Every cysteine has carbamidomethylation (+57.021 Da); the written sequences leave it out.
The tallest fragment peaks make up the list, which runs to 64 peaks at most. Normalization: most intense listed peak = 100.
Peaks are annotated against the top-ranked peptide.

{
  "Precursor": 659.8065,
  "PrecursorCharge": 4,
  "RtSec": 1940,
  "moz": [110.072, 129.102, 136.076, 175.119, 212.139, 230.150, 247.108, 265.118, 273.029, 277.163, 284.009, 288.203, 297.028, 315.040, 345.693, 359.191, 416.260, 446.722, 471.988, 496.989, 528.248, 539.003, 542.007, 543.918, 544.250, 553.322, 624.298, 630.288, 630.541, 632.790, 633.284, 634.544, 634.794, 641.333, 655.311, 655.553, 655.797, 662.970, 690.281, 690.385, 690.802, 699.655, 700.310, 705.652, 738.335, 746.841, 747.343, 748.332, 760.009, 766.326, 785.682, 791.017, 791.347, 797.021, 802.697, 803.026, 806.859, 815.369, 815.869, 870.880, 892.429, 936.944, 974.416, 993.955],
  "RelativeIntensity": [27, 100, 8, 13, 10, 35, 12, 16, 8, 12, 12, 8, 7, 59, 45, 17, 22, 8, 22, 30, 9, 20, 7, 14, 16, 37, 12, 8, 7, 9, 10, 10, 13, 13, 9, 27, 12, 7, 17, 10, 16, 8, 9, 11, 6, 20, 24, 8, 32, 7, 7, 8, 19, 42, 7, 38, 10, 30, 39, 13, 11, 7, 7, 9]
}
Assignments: 345.693 -> y5²⁺, 815.869 -> y13²⁺ 13C, 803.026 -> y19³⁺, 553.322 -> y4, 230.150 -> b2, 760.009 -> y18³⁺, 815.369 -> y13²⁺, 655.553 -> p-NH3⁴⁺, 110.072 -> H immonium, 747.343 -> y12²⁺ 13C, 416.260 -> y3, 746.841 -> y12²⁺, 359.191 -> b3, 544.250 -> y13³⁺ 13C, 543.918 -> y13³⁺, 175.119 -> y1, 870.880 -> y14-NH3²⁺, 634.794 -> y20⁴⁺ 13C, 624.298 -> y15³⁺, 277.163 -> y4²⁺, 705.652 -> y17³⁺, 892.429 -> y7, 633.284 -> b5-H2O, 806.859 -> y13-NH3²⁺, 690.385 -> y5, 212.139 -> b2-H2O, 634.544 -> y20⁴⁺, 632.790 -> y10²⁺, 655.311 -> p-H2O⁴⁺, 446.722 -> y7²⁺, 288.203 -> y2, 136.076 -> Y immonium, 766.326 -> b6, 738.335 -> y12-NH3²⁺
Suggested sequence: TKEYQ[+0.9840]DLQHLDNEESDHHQLR - high, 85%; TKEYQDLQ[+0.9840]HLDNEESDHHQLR - very low, 10%
Mods: deamidation on Q5; Chemical formula: C110H166N34O42; Calculated mass: 2635.1899 Da; Precursor mass error: +2.7 ppm; Intensity explained: 54%; Cleavages seen: 14 of 20; Protein: Asialoglycoprotein receptor 1 (ASGR1, P07306); Position in protein: 2-22; Neutral mass: 2635.197 Da; Order not fixed by the main ion series: Q5-D6, L7-Q8, L10-D11, N12-E14, S15-D16

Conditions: The sample was sourced from Homo sapiens. The digesting enzyme was trypsin. Peptide fragmentation: HCD.